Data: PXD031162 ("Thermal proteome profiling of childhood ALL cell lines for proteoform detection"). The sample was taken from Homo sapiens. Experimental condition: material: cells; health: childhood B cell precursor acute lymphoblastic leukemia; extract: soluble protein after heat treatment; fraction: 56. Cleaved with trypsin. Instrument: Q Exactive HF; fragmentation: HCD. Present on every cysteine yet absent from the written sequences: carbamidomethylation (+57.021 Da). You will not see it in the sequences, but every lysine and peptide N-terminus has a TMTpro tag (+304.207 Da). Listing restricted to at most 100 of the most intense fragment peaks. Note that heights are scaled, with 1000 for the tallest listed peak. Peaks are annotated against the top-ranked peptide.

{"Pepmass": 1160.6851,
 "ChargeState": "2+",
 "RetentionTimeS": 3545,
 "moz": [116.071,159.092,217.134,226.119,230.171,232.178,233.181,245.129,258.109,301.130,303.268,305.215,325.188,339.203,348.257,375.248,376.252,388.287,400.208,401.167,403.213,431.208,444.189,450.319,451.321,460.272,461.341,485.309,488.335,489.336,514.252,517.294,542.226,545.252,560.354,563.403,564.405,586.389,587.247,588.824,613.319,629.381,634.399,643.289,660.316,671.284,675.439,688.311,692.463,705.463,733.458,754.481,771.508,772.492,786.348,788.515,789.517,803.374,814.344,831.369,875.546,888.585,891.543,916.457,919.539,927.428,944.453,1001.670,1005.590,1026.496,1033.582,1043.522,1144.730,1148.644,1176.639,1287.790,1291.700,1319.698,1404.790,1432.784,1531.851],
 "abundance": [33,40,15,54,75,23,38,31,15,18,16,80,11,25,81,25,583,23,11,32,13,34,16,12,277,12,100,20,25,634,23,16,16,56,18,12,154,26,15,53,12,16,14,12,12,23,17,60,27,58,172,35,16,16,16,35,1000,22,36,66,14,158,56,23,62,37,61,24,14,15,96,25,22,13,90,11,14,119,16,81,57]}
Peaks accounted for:
451.321	y1
564.405	y2
692.463	y3
789.517	y4
888.585	y5
1001.670	y6
1144.730	y7
1287.790	y8
376.252	b1
489.336	b2
586.389	b3
733.458	b4
919.539	b5
1033.582	b6
1176.639	b7
1319.698	b8
1432.784	b9
1531.851	b10
675.439	y3-NH3
771.508	y4-H2O
772.492	y4-NH3
348.257	a1
461.341	a2
705.463	a4
891.543	a5
1005.590	a6
1148.644	a7
1291.700	a8
1404.790	a9
217.134	internal PF-CO
226.119	internal PQ
245.129	internal PF
258.109	internal NE(+14.02)
301.130	internal WN
325.188	internal VPQ
339.203	internal PQI
400.208	internal E(+14.02)E(+14.02)I
401.167	internal NE(+14.02)E(+14.02)
431.208	internal PFW
444.189	internal WNE(+14.02)
514.252	internal NE(+14.02)E(+14.02)I
545.252	internal PFWN
587.247	internal WNE(+14.02)E(+14.02)
688.311	internal PFWNE(+14.02)
831.369	internal PFWNE(+14.02)E(+14.02)
159.092	imm W
305.215	intact tag
Assignment: ALPFWNE(+14.02)E(+14.02)IVPQIK (90%)
Mods: methylation on E7 and methylation on E8; Calculated monoisotopic mass: 2319.3488 Da; Mass error: +3.0 ppm; Cleavages seen: 13 of 13; Neutral mass: 2319.356 Da; Order not shown by the fragments: none